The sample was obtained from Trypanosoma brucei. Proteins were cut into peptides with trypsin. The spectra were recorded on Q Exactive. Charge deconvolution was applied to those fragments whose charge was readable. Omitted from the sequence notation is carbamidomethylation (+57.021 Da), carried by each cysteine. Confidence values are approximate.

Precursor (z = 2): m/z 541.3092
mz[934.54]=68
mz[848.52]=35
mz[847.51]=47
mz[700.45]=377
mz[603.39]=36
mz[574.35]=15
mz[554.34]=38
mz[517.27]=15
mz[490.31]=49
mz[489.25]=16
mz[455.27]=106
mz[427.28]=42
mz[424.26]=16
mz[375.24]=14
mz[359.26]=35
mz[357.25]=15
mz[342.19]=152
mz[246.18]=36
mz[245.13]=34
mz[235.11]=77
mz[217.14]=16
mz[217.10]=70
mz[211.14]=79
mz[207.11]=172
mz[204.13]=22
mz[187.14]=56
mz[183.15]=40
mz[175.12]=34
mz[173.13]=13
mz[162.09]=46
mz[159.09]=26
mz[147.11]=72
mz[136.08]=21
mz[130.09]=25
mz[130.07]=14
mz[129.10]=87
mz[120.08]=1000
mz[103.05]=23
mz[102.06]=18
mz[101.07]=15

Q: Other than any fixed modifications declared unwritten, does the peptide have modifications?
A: Modifications to report: none.

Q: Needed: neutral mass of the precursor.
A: 1080.604 Da, the result of (m/z minus 1.00728) times 2.

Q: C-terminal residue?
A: Lysine, written K.

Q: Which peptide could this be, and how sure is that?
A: FSFPLMIVK
Probability: 99%
Runners-up: nothing close

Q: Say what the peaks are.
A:
120.08 → F immonium
129.10 → y1-H2O
130.09 → y1-NH3
147.11 → y1
183.15 → int. PL-CO
207.11 → a2
211.14 → int. PL
217.10 → b2-H2O
217.14 → int. FP-CO
235.11 → b2
245.13 → int. FP
246.18 → y2
342.19 → int. PLM
359.26 → y3
424.26 → y7^2
455.27 → int. PLMI
489.25 → int. FPLM
490.31 → y4
554.34 → int. PLMIV
603.39 → y5
700.45 → y6
847.51 → y7
934.54 → y8

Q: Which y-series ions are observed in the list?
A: y1, y2, y3, y4, y5, y6, y7 and y8.

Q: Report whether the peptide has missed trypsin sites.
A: There are none.

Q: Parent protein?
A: arginine--tRNA ligase (Tb11.46.0008, Q386W0), residues 412 to 420.

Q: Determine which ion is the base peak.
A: For m/z 120.08, the assignment is F immonium: the immonium ion of phenylalanine.